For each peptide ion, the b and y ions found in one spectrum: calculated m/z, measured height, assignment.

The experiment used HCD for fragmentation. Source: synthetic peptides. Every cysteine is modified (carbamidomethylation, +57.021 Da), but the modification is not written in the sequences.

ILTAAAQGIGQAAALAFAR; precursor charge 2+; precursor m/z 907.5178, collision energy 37
175.119 366 y(1)+
227.175 345 b(2)+
246.156 142 y(2)+
328.223 198 b(3)+
393.224 160 y(3)+
399.260 81 b(4)+
464.262 245 y(4)+
470.297 107 b(5)+
577.346 149 y(5)+
648.383 172 y(6)+
719.420 237 y(7)+
726.414 97 b(8)+
790.457 269 y(8)+
918.516 108 y(9)+
975.537 999 y(10)+
1088.621 270 y(11)+
1145.643 965 y(12)+
1273.701 439 y(13)+
1344.738 445 y(14)+
1415.775 232 y(15)+
1486.812 92 y(16)+

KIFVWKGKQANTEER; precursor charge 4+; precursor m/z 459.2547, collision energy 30
175.119 377 y(1)+
242.186 91 b(2)+
267.630 185 y(4)++
304.162 837 y(2)+
324.651 19 y(5)++
337.705 18 b(5)++
387.539 53 y(10)+++
389.255 113 b(3)+
396.241 28 b(10)+++
433.204 674 y(3)+
449.565 217 y(11)+++
482.588 188 y(12)+++
488.323 91 b(4)+
494.311 32 b(8)++
516.757 999 y(9)++
531.611 639 y(13)+++
534.252 936 y(4)+
558.340 27 b(9)++
569.306 561 y(14)+++
580.805 931 y(10)++
593.858 190 b(10)++
648.295 321 y(5)+
650.880 26 b(11)++
673.844 526 y(11)++
719.332 281 y(6)+
723.378 383 y(12)++
796.913 187 y(13)++
847.390 187 y(7)+
1032.507 113 y(9)+

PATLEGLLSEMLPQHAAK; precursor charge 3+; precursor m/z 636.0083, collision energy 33
147.113 101 y(1)+
169.097 130 b(2)+
218.150 43 y(2)+
270.145 107 b(3)+
289.187 48 y(3)+
326.182 156 y(6)++
382.724 48 y(7)++
426.246 150 y(4)+
512.271 68 b(5)+
554.305 37 y(5)+
569.293 84 b(6)+
612.824 54 y(11)++
651.357 999 y(6)+
682.377 221 b(7)+
764.441 209 y(7)+
795.461 115 b(8)+
869.464 80 y(16)++
895.482 167 y(8)+
1011.536 97 b(10)+
1024.524 88 y(9)+
1111.556 183 y(10)+

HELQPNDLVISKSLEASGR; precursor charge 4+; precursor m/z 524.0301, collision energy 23
195.608 3 y(4)++
232.140 3 y(2)+
254.629 10 b(4)++
260.130 1 y(5)++
267.109 14 b(2)+
303.156 2 b(5)++
319.172 12 y(3)+
349.865 7 y(10)+++
360.177 15 b(6)++
380.193 18 b(3)+
382.887 14 y(11)+++
390.210 28 y(4)+
417.691 104 b(7)++
420.582 13 y(12)+++
424.235 40 y(8)++
458.917 2 b(12)+++
458.924 2 y(13)+++
467.751 118 y(9)++
474.233 55 b(8)++
508.251 265 b(4)+
519.252 35 y(5)+
524.293 999 y(10)++
529.290 117 y(15)+++
573.828 497 y(11)++
605.304 2 b(5)+
621.327 2 b(17)+++
630.370 90 y(12)++
632.336 13 y(6)+
687.872 116 b(12)++
687.883 116 y(13)++
719.368 59 y(7)+
731.388 9 b(13)++
744.904 20 y(14)++
793.431 19 y(15)++
834.374 174 b(7)+
847.463 7 y(8)+
934.495 17 y(9)+
947.458 70 b(8)+
1046.526 11 b(9)+

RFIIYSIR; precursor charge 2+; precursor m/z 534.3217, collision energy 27
175.119 999 y(1)+
288.203 62 y(2)+
304.177 37 b(2)+
375.235 45 y(3)+
390.724 56 b(6)++
417.261 46 b(3)+
530.345 183 b(4)+
538.298 124 y(4)+
651.382 150 y(5)+
693.408 194 b(5)+
764.466 212 y(6)+
780.440 290 b(6)+
893.524 562 b(7)+
911.535 654 y(7)+

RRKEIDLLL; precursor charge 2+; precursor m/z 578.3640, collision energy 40
132.102 44 y(1)+
245.186 38 y(2)+
285.677 84 b(4)++
313.210 16 b(2)+
342.219 18 b(5)++
399.733 999 b(6)++
456.275 124 b(7)++
512.817 115 b(8)++
798.458 41 b(6)+

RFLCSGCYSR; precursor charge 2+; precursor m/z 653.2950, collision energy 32
175.119 919 y(1)+
262.151 56 y(2)+
304.177 73 b(2)+
417.261 185 b(3)+
577.292 213 b(4)+
642.266 94 y(5)+
664.324 197 b(5)+
721.345 291 b(6)+
729.298 267 y(6)+
881.376 583 b(7)+
889.329 434 y(7)+
1002.413 521 y(8)+
1044.439 389 b(8)+
1131.471 456 b(9)+
1149.482 999 y(9)+

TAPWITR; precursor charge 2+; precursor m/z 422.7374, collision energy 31
173.092 175 b(2)+
175.119 98 y(1)+
276.167 94 y(2)+
288.169 17 y(4)++
336.695 999 y(5)++
372.214 28 y(6)++
389.251 642 y(3)+
575.330 839 y(4)+
672.383 725 y(5)+
743.420 13 y(6)+

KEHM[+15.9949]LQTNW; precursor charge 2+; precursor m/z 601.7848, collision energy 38
205.097 999 y(1)+
258.145 242 b(2)+
271.623 167 b(4)++
319.140 500 y(2)+
328.165 261 b(5)++
392.195 419 b(6)++
395.204 838 b(3)+
442.718 172 b(7)++
473.216 106 y(7)++
499.740 73 b(8)++
542.239 518 b(4)+
655.323 567 b(5)+
783.382 329 b(6)+
884.429 130 b(7)+
998.472 146 b(8)+